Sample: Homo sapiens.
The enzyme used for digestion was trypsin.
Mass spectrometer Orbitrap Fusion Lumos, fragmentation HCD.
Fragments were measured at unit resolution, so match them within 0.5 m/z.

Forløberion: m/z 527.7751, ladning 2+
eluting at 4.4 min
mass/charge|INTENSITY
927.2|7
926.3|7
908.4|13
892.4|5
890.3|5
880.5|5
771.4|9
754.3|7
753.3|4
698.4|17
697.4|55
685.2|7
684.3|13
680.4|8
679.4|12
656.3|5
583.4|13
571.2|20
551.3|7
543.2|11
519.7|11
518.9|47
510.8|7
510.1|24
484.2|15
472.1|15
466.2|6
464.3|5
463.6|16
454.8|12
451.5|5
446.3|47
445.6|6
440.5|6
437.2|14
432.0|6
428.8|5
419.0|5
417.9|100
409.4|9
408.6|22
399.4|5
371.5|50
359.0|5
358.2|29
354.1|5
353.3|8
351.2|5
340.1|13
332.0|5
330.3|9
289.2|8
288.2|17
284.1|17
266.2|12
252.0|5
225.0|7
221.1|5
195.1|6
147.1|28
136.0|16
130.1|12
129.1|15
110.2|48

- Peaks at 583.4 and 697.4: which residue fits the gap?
  They sit 114.0 apart, and that matches asparagine (N) (residue mass 114.0).

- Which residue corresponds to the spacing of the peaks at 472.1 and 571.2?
  The residue mass of valine (V) is 99.1, which matches the gap of 99.1.

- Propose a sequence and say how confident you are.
  YGHNVISHK
Certainty: secure

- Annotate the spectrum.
  - y7++, 417.9
- y6, 697.4
- y3, 371.5
- H immonium, 110.2
- y8++, 446.3
- precursor-H2O++, 518.9
- b3, 358.2
- y1, 147.1
- b5, 571.2
- y2, 284.1
- y6 isotope, 698.4
- y1-H2O, 129.1
- y4, 484.2
- b4, 472.1
- y5, 583.4
- b8, 908.4
- b3-H2O, 340.1
- b6, 684.3
- y6-H2O, 679.4
- b8++, 454.8
- y2-H2O, 266.2
- b7, 771.4
- a3, 330.3
- b7-NH3, 754.3
- b6 isotope, 685.2
- y4-H2O, 466.2
- b2, 221.1
- b3 isotope, 359.0
- b8-H2O, 890.3
- a6, 656.3
- a8, 880.5
- b7-H2O, 753.3

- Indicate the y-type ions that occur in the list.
  y1, y2, y3, y4, y5, y6, y7 and y8.

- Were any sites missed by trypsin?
  There are none.

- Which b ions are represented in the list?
  b2, b3, b4, b5, b6, b7 and b8.

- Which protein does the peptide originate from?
  Kelch-like protein 41 (KLHL41, O60662), residues 438 to 446.